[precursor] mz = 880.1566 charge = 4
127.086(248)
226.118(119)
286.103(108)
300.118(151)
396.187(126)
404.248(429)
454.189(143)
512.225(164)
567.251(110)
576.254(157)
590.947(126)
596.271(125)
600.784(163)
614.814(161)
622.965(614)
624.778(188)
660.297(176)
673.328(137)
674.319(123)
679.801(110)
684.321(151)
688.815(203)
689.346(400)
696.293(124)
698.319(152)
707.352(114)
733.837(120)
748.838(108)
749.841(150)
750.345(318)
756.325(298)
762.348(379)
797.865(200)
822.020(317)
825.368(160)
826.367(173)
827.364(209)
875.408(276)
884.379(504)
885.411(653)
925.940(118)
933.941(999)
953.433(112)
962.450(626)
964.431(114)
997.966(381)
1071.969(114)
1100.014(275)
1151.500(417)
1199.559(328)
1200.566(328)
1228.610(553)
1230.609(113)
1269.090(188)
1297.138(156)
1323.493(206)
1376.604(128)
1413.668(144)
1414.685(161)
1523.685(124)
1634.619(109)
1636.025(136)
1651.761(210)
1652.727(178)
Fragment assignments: y4+ = 404.248; y7+ = 689.346; y9+ = 875.408; y13+ = 1228.610; y13++ = 614.814; y15++ = 707.352; y19++ = 885.411; y20++ = 933.941; y20+++ = 622.965; y21++ = 962.450; y22++ = 997.966; y24++ = 1100.014; y28++ = 1269.090; b8+ = 756.325; b9+ = 827.364; b10+ = 884.379; b13+ = 1151.500; b13++ = 576.254; b14++ = 624.778; b15++ = 660.297; b16+ = 1376.604; b16++ = 688.815; b17+ = 1523.685; b17++ = 762.348; b18++ = 797.865; b19+ = 1651.761; b19++ = 826.367; y21-H2O++ = 953.433; b13-H2O++ = 567.251; b16-H2O++ = 679.801; internal QP = 226.118; internal P[Oxidation]GD = 286.103; internal GEP[Oxidation] = 300.118; internal P[Oxidation]GPAG = 396.187; internal PP[Oxidation]GAD = 454.189
Suggested sequence: GAP[Oxidation]GDRGEAGPP[Oxidation]GPAGFAGPP[Oxidation]GADGQPGAKGEP[Oxidation]GDTGVK (confidence 0.30); else another sequence or form (confidence 0.70)

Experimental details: Digestion enzyme: trypsin. The mass spectrometer used for acquisition was LTQ Orbitrap Velos.